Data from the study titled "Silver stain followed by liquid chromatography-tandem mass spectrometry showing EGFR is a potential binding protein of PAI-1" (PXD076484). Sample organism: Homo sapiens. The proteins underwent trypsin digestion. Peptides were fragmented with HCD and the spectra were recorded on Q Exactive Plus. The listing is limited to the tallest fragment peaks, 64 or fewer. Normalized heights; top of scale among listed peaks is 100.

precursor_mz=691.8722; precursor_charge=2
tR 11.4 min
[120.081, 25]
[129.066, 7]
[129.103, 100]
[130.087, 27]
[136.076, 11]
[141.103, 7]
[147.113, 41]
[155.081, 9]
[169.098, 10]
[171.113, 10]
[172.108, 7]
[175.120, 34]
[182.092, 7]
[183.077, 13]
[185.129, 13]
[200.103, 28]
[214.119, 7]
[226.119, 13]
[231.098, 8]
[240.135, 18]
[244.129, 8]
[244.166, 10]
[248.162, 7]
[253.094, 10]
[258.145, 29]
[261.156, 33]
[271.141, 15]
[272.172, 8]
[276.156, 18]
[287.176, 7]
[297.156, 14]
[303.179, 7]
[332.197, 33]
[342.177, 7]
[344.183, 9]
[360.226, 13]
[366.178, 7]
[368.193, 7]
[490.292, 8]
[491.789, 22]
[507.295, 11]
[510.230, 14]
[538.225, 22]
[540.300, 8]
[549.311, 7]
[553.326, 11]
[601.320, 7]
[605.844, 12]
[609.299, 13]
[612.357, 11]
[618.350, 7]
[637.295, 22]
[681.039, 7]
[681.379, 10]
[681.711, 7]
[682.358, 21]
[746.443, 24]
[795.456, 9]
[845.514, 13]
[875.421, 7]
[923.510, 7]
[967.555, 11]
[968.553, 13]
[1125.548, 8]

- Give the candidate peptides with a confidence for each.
  GDIDHVKQTLEK 99%

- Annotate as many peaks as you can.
  129.10 is y1-18 | 130.09 is y1-17 | 147.11 is y1 | 258.15 is a3 | 276.16 is y2 | 344.18 is int(TLE) | 366.18 is int(IDH) | 490.29 is y4 | 491.79 is y8^2 | 510.23 is a5 | 538.23 is b5 | 540.30 is y9-18^2 | 601.32 is y5-17 | 605.84 is y10^2 | 609.30 is a6 | 618.35 is y5 | 637.30 is b6 | 746.44 is y6 | 845.51 is y7

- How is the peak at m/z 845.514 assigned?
  The peak at m/z 845.514 is assigned to y7, which represents the last 7 residues (VKQTLEK), charge 1+.

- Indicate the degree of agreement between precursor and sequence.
  The theoretical m/z is 691.8673, which gives an error of +7.0 ppm.